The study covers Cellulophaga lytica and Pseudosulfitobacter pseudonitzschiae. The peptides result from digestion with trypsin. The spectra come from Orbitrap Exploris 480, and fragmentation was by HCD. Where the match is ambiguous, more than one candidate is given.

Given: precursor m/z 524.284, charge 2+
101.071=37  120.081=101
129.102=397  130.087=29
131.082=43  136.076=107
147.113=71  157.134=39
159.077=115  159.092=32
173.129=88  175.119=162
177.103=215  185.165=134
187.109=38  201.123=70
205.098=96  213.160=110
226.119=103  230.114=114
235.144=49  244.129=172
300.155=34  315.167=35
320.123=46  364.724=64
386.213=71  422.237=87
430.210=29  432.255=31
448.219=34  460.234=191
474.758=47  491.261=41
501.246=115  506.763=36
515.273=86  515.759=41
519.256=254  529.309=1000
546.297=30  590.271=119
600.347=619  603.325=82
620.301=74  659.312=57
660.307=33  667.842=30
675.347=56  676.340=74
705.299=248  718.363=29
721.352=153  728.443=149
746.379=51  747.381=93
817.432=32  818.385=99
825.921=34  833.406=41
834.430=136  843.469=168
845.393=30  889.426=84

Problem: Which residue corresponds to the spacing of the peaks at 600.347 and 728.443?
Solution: Observed 128.096, residue mass 128.095, matched to lysine (K).

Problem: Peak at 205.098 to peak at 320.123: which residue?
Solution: Taking the difference yields 115.025, in agreement with aspartate (D), residue mass 115.027.

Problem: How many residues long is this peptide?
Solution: The peptide has 10 residues.

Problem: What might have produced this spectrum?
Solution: GFDKAPSAVR, probability 99%

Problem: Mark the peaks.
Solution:
120.081 F immonium
131.082 internal-SA-CO
159.077 internal-SA
175.119 y1+
177.103 a2+
205.098 b2+
244.129 internal-DK
315.167 internal-DKA
320.123 b3+
364.724 y7++
422.237 y8++
430.210 b4-H2O+
432.255 y4+
448.219 b4+
491.261 a5+
501.246 b5-H2O+
515.273 precursor-H2O++
519.256 b5+
529.309 y5+
600.347 y6+
728.443 y7+
843.469 y8+

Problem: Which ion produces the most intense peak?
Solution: The peak at m/z 529.309 is assigned to y5+, which represents the last 5 residues (PSAVR), charge 1+.

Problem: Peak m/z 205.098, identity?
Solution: It is b2+ at m/z 205.098: the first 2 residues (GF), charge 1+.